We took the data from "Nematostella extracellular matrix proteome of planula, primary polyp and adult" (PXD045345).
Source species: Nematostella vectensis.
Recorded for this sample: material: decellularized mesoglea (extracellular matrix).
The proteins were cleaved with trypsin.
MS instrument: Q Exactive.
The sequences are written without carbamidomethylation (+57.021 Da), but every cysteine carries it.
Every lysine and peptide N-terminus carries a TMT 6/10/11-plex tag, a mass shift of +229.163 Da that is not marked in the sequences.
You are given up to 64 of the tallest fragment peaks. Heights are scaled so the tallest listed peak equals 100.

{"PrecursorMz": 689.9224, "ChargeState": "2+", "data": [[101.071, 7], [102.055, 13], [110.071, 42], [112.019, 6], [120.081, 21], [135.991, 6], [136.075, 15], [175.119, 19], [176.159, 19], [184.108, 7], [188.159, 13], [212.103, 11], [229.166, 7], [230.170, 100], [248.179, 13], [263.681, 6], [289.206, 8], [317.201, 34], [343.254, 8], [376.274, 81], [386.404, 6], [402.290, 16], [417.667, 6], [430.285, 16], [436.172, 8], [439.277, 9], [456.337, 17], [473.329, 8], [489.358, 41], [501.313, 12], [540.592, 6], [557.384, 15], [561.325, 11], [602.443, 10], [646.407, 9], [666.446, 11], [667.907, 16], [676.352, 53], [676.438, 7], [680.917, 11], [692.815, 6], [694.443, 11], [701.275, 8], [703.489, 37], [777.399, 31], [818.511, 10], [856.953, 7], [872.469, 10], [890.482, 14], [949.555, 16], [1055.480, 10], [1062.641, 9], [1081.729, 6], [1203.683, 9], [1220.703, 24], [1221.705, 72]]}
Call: SIMDTILK - moderate; else SLMDTILK - very low
Leucine and isoleucine cannot be told apart here.
Marked peaks, taking the likeliest candidate: [(230.17, "intact tag"), (376.27, "y1"), (676.35, "b4"), (489.36, "y2"), (703.49, "y4"), (317.20, "b1"), (777.40, "b5"), (430.29, "b2"), (949.56, "y6"), (402.29, "a2"), (890.48, "b6"), (561.33, "b3"), (680.92, "precursor-H2O++"), (818.51, "y5"), (872.47, "b6-H2O"), (602.44, "y3"), (1062.64, "y7"), (289.21, "a1")]